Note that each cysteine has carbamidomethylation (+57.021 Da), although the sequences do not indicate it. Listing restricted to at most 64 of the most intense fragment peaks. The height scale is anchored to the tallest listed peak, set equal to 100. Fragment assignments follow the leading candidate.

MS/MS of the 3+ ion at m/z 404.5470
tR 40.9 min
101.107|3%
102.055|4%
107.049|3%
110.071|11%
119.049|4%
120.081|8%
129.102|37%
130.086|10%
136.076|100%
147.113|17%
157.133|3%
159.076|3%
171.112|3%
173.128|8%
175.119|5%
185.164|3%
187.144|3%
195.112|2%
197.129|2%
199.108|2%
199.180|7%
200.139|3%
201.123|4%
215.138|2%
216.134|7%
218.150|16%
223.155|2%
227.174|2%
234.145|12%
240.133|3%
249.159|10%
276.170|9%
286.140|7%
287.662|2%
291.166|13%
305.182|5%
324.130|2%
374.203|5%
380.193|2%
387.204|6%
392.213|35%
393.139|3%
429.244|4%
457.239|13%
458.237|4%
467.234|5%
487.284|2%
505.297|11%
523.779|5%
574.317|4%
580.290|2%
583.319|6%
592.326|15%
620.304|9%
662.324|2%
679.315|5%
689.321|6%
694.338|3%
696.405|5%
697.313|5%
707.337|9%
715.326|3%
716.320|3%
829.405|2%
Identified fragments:
147.113 → y1
234.145 → y2
291.166 → y3
392.213 → y4
505.297 → y5
592.326 → y6
457.239 → b5
620.304 → b6
707.337 → b7
129.102 → y1-H2O
130.086 → y1-NH3
216.134 → y2-H2O
374.203 → y4-H2O
487.284 → y5-H2O
574.317 → y6-H2O
287.662 → y6-H2O²⁺
689.321 → b7-H2O
101.107 → a1
429.244 → a5
159.076 → int. TG
173.128 → int. SL-CO
187.144 → int. LT-CO
197.129 → int. LT-H2O
201.123 → int. SL
215.138 → int. LT
393.139 → int. DGGY
136.076 → immonium Y
Putative peptide: KVDGGYSLTGSK (0.99)
Mods: none
Molecular formula: C52H86N14O19
Intensity explained: 66%
Bond coverage: 7 of 11

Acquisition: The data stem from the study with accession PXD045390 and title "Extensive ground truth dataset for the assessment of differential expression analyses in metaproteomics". Digestion protease: trypsin. Instrument: Orbitrap Exploris 480, HCD.